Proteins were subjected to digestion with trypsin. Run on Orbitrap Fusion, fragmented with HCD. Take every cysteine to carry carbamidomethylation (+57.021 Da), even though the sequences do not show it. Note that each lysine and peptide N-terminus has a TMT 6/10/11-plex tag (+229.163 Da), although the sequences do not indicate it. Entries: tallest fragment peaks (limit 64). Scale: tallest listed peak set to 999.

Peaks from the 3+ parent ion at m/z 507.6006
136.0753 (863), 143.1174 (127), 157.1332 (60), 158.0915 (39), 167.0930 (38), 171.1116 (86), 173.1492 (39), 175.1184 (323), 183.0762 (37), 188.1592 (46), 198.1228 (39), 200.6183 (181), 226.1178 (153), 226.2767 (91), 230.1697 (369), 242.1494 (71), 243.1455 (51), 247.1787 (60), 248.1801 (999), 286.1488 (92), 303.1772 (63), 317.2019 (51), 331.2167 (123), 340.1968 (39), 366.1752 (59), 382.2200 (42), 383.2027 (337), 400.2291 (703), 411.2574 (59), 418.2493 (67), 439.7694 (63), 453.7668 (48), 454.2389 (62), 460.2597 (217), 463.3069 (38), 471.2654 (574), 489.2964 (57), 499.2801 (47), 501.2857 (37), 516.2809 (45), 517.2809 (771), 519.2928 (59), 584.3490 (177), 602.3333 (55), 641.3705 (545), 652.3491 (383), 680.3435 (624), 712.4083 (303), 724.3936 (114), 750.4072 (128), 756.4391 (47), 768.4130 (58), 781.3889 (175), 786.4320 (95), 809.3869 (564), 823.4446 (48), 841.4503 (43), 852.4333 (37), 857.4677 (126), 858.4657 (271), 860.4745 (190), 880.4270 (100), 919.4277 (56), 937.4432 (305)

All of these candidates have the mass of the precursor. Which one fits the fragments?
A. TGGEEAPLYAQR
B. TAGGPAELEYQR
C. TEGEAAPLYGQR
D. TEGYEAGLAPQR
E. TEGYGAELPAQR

It is D, TEGYEAGLAPQR. Count of matched b and y ions: 3 for A, 3 for B, 5 for C, 16 for D and 10 for E.

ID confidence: almost certain, 99%
Labelled peaks:
- y1, 175.1184
- y2, 303.1772
- y3, 400.2291
- y3²⁺, 200.6183
- y4, 471.2654
- y5, 584.3490
- y6, 641.3705
- y7, 712.4083
- y8, 841.4503
- b1, 331.2167
- b2, 460.2597
- b3, 517.2809
- b4, 680.3435
- b5, 809.3869
- b6, 880.4270
- b7, 937.4432
- y1-NH3, 158.0915
- y2-NH3, 286.1488
- y3-H2O, 382.2200
- y3-NH3, 383.2027
- y4-NH3, 454.2389
- y8-H2O, 823.4446
- b7-H2O, 919.4277
- a4, 652.3491
- a5, 781.3889
- a6, 852.4333
- int(GL-CO), 143.1174
- int(GL), 171.1116
- int(PQ-CO), 198.1228
- int(PQ), 226.1178
- int(AGL), 242.1494
- immonium Y, 136.0753
- intact tag, 230.1697